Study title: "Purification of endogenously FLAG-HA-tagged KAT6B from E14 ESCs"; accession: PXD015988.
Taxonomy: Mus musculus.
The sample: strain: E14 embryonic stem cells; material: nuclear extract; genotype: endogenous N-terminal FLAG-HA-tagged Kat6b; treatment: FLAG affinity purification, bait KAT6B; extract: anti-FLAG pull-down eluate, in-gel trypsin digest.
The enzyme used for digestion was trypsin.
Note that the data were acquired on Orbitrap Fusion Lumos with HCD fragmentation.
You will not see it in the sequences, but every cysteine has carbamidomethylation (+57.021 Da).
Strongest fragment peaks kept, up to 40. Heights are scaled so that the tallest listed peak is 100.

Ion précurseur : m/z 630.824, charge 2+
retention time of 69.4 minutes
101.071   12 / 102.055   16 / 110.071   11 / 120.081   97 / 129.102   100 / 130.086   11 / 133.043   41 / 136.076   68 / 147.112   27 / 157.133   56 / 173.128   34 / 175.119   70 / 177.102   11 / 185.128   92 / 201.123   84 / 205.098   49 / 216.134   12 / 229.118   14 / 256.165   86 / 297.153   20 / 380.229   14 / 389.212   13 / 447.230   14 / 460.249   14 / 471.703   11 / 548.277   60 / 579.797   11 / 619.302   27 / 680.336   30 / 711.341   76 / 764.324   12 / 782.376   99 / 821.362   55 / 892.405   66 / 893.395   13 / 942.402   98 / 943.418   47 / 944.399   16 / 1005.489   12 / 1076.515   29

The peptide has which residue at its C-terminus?
Arginine (R).

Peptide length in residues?
Peptide length = 12 residues.

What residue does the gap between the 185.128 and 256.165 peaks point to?
Subtraction gives 71.037, which matches the residue mass of alanine (A) (71.037).

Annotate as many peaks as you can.
102.055 -> imm(E), 157.133 -> a2+, 175.119 -> y1+, 185.128 -> b2+, 256.165 -> b3+, 619.302 -> y5+, 821.362 -> y7+, 892.405 -> y8+, 1005.489 -> y9+, 1076.515 -> y10+

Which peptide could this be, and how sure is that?
LAALASDISEDR
Confidence in the match: 99%

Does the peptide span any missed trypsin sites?
Zero.

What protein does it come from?
Nuclear pore complex protein Nup133 (Nup133, Q8R0G9), residues 975 to 986.

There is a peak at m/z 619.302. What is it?
m/z 619.302 is labelled y5+, which refers to the last 5 residues (ISEDR), charge 1+.

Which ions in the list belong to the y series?
y1, y5, y7, y8, y9 and y10.